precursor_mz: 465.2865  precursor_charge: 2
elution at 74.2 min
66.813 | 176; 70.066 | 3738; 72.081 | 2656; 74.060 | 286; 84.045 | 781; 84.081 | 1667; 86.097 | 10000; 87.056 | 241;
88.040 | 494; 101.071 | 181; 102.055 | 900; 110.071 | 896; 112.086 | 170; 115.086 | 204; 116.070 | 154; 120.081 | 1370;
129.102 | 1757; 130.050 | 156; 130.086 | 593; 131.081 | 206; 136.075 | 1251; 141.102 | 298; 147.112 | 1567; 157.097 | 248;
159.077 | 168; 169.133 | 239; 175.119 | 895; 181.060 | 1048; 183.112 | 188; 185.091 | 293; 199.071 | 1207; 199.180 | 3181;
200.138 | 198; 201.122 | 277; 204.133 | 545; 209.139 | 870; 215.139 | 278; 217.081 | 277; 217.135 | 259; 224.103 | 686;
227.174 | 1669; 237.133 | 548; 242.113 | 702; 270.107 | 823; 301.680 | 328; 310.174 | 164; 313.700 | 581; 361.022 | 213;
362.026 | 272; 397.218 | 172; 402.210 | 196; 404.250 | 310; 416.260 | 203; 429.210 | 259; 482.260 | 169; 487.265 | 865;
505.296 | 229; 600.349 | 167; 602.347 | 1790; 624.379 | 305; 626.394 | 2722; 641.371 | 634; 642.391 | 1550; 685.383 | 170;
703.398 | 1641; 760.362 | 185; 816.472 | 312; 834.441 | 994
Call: ILTPTSLGK
Est. probability: 99%
Formula: C42H76N10O13
Calculated monoisotopic mass: 928.5593 Da
Precursor error: -1.0 ppm
Share of listed intensity explained: 52%
Bonds covered: 7 of 8
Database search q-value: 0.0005
From protein: Na(+)/H(+) antiporter (NHA1, Q99271)
Stretches of unproven order: S6-L7
Peak identities: 147.11 = y1, 204.13 = y2, 404.25 = y4, 505.30 = y5, 602.35 = y6, 301.68 = y6++, 703.40 = y7, 816.47 = y8, 227.17 = b2, 129.10 = y1-H2O, 130.09 = y1-NH3, 685.38 = y7-H2O, 199.18 = a2, 183.11 = SL-H2O internal, 201.12 = SL internal, 215.14 = LT internal, 70.07 = immonium P, 74.06 = immonium T, 84.08 = immonium K-NH3, 86.10 = immonium L/I

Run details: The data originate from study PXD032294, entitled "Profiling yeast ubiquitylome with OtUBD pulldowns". The sample originates from Saccharomyces cerevisiae. Conditions of this sample: material: whole cell lysate, affinity pulldown eluate; medium: YPD; time: mid-exponential phase. The digesting enzyme was trypsin. Analysis was carried out on Q Exactive.